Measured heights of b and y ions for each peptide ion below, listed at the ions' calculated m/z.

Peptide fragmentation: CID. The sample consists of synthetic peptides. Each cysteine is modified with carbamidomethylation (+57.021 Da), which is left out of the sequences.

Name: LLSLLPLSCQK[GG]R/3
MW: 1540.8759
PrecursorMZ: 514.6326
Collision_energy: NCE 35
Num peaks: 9
227.175 90 b2
314.207 10 b3
396.693 10 y5++
501.761 140 y7++
540.376 10 b5
558.303 60 y8++
614.845 30 y9++
658.361 999 y10++
714.903 30 y11++

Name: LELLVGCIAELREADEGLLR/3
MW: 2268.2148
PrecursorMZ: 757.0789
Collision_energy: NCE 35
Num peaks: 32
243.134 70 b2
356.218 90 b3
458.309 10 y4
469.302 60 b4
529.783 40 y9++
568.370 90 b5
586.325 60 y10++
587.351 60 y5
625.392 40 b6
650.846 70 y11++
684.389 50 b12++
686.365 60 y12++
702.378 30 y6
742.907 50 y13++
748.911 30 b13++
773.415 10 y7
784.429 10 b14++
785.423 20 b7
822.922 130 y14++
841.943 30 b15++
851.433 999 y15++
898.507 20 b8
900.967 679 y16++
902.458 180 y8
906.464 20 b16++
934.975 10 b17++
957.509 310 y17++
969.544 30 b9
991.517 20 b18++
1014.051 470 y18++
1078.573 30 y19++
1098.586 10 b10

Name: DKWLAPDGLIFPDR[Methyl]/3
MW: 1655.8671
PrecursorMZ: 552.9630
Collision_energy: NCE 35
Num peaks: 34
189.135 200 y1
201.111 110 y3++
244.129 50 b2
272.150 40 b4++
274.645 320 y4++
304.162 80 y2
307.668 50 b5++
331.187 230 y5++
356.195 20 b6++
387.729 30 y6++
401.214 789 y3
413.708 130 b7++
416.240 70 y7++
430.208 40 b3
442.219 50 b8++
473.753 100 y8++
498.761 999 b9++
522.280 460 y9++
543.293 979 b4
548.283 939 y4
614.330 420 b5
628.837 649 b11++
661.367 559 y5
677.364 70 b12++
707.380 150 y12++
734.877 70 b13++
771.427 50 y13++
774.451 120 y6
826.409 50 b7
883.431 30 b8
946.499 30 y8
996.515 340 b9
1109.599 130 b10
1256.667 10 b11

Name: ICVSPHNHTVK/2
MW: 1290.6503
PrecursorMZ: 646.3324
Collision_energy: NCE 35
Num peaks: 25
246.181 70 y2
274.122 460 b2
347.229 120 y3
368.198 20 y6++
373.190 220 b3
404.692 10 b7++
416.725 100 y7++
460.222 170 b4
473.222 130 b8++
484.288 130 y4
509.775 320 y9++
523.745 70 b9++
557.275 20 b5
573.280 350 b10++
589.790 380 y10++
598.331 190 y5
694.334 80 b6
735.390 80 y6
808.377 70 b7
832.442 999 y7
919.474 769 y8
945.436 100 b8
1018.543 659 y9
1046.484 120 b9
1145.552 270 b10

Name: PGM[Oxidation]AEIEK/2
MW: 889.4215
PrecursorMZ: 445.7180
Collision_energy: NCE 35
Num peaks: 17
147.113 240 y1
155.081 173 b2
259.645 67 y4++
276.155 173 y2
295.163 40 y5++
302.117 293 b3
368.681 226 y6++
373.154 253 b4
389.239 573 y3
397.192 67 y7++
502.197 373 b5
518.282 280 y4
589.319 559 y5
615.281 253 b6
736.355 533 y6
744.323 440 b7
793.376 999 y7

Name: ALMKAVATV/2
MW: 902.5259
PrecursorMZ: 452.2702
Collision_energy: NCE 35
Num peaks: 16
185.128 110 b2
219.134 120 y2
290.171 70 y3
316.169 80 b3
343.207 20 b7++
360.210 30 y7++
389.239 40 y4
393.731 679 b8++
416.752 60 y8++
444.264 999 b4
515.301 60 b5
588.372 60 y6
614.369 170 b6
685.407 190 b7
719.412 280 y7
786.454 240 b8

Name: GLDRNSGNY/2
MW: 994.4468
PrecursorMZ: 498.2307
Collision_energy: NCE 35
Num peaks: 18
171.113 80 b2
182.081 440 y1
278.646 80 b5++
286.140 40 b3
296.124 160 y2
350.672 20 b7++
353.146 90 y3
407.694 460 b8++
413.178 30 y7++
440.178 80 y4
442.241 80 b4
554.221 50 y5
556.284 150 b5
643.316 220 b6
700.337 350 b7
710.322 80 y6
814.380 999 b8
825.349 270 y7

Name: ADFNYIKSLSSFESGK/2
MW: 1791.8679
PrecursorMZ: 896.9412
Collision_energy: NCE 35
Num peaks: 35
291.166 90 y3
334.140 100 b3
420.209 80 y4
427.716 20 y8++
470.232 40 b8++
471.232 30 y9++
535.280 10 y10++
567.277 130 y5
570.290 10 b10++
611.246 110 b5
613.806 20 b11++
654.309 320 y6
673.354 20 y12++
687.340 60 b12++
724.330 30 b6
730.375 260 y13++
741.341 649 y7
751.862 30 b13++
795.378 70 b14++
803.909 490 y14++
823.888 40 b15++
852.425 360 b7
854.425 360 y8
861.423 80 y15++
939.457 60 b8
941.457 999 y9
1052.541 150 b9
1139.573 140 b10
1182.636 50 y11
1226.605 40 b11
1373.674 40 b12
1459.743 20 y13
1502.716 90 b13
1589.748 40 b14
1646.770 20 b15

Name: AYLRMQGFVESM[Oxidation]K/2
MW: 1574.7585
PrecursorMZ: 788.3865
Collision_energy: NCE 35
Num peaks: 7
381.180 10 y3
756.360 999 y6
763.392 20 b6
967.482 20 b8
1066.550 40 b9
1195.593 60 b10
1282.625 10 b11

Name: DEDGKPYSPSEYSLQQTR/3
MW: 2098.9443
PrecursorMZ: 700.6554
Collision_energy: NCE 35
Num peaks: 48
202.616 20 y3++
245.077 60 b2
266.646 50 y4++
276.167 220 y2
321.640 10 b6++
323.188 40 y5++
360.104 60 b3
366.704 40 y6++
403.172 40 b7++
404.225 400 y3
417.125 60 b4
446.688 20 b8++
448.235 200 y7++
495.214 60 b9++
512.757 120 y8++
532.284 999 y4
538.730 90 b10++
545.220 340 b5
556.273 40 y9++
603.251 250 b11++
604.799 420 y10++
642.273 220 b6
645.368 380 y5
648.315 130 y11++
684.783 260 b12++
728.299 200 b13++
729.847 20 y12++
732.400 599 y6
778.373 190 y13++
784.841 220 b14++
805.336 150 b7
842.420 40 y14++
848.870 310 b15++
870.931 120 y15++
892.368 300 b8
895.463 330 y7
912.900 310 b16++
928.445 430 y16++
963.424 180 b17++
992.966 30 y17++
1024.506 100 y8
1076.453 60 b10
1111.538 40 y9
1205.496 120 b11
1208.591 70 y10
1368.559 50 b12
1455.591 10 b13
1568.675 50 b14

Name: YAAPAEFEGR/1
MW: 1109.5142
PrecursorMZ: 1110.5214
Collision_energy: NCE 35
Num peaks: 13
361.183 40 y3
403.198 20 b4
474.235 50 b5
508.251 999 y4
603.277 140 b6
637.294 130 y5
708.331 60 y6
750.346 130 b7
805.384 979 y7
876.421 689 y8
879.388 180 b8
936.410 60 b9
947.458 170 y9

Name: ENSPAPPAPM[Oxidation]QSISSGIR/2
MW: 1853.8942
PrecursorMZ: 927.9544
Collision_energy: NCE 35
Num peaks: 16
432.257 10 y4
499.215 20 b5
519.289 60 y5
632.373 10 y6
678.851 999 y13++
719.405 20 y7
762.896 190 y15++
764.357 100 b8
806.412 120 y16++
847.463 10 y8
1091.551 240 y10
1162.589 10 y11
1259.641 40 y12
1336.620 20 b13
1356.694 220 y13
1680.790 20 b17

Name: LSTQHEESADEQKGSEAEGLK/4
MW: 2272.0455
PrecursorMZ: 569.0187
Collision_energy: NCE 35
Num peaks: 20
201.123 27 b2
395.701 14 y8++
454.556 14 y13+++
483.567 27 y14+++
514.234 110 b14+++
523.777 27 y10++
549.739 27 b10++
588.299 41 y11++
615.282 68 y17+++
645.812 68 y12++
646.341 68 y6
657.968 27 y18+++
681.331 27 y13++
691.650 999 y19+++
696.331 27 b6
720.661 848 y20+++
724.847 329 y14++
789.368 27 y15++
790.394 27 y8
922.419 27 y17++

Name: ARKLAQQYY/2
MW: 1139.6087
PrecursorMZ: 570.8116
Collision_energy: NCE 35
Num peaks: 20
182.081 54 y1
228.146 109 b2
270.684 22 b5++
334.714 76 b6++
345.145 326 y2
356.240 65 b3
398.743 98 b7++
457.243 250 y7++
469.325 141 b4
473.203 98 y3
480.275 999 b8++
535.293 11 y8++
540.362 315 b5
601.262 22 y4
668.420 369 b6
672.299 33 y5
785.383 11 y6
796.479 500 b7
913.478 43 y7
959.542 33 b8